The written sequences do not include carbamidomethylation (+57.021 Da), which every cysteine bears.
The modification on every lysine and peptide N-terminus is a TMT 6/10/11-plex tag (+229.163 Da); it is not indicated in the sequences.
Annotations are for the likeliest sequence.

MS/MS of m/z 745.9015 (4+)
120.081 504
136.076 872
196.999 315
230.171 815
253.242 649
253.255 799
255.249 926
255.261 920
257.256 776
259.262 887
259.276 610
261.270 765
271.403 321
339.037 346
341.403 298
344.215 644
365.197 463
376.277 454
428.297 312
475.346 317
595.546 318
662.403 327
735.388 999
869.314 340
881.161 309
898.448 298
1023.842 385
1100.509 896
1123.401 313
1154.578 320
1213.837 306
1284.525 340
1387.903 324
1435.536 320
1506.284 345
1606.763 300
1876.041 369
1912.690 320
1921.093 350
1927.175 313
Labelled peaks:
mz,ion
376.277,y1+ +K
662.403,y4+ +TNA
344.215,b1+ +N
735.388,b4+ +IYD
898.448,b5+ +Y
1100.509,b7+ +SD
120.081,immonium F
136.076,immonium Y
230.171,tag ion
Best hit: NIYDYSDLFAVDPVAGHVLTNAK
Estimated confidence: probable, 90%
Mods: only the fixed ones | Calculated monoisotopic mass: 2979.5748 Da | Precursor mass error: +0.7 ppm | Intensity explained: 29% | Cleavages seen: 6 of 22 | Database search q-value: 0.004 | Observed mass: 2979.577 Da | Order not shown by the fragments: I2-D4, S6-D7, L8-L19, T20-A22

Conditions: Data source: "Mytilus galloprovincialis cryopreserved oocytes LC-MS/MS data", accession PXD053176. Sample organism: Mytilus galloprovincialis. The sample: material: oocytes; multiplexed conditions: seawater control, DMSO 1.5 M, ethylene glycol 1.5 M, each cryoprotectant with flash freezing or monitored slow freezing; fraction: 6. The protease here was trypsin. Instrument | LTQ Orbitrap Elite.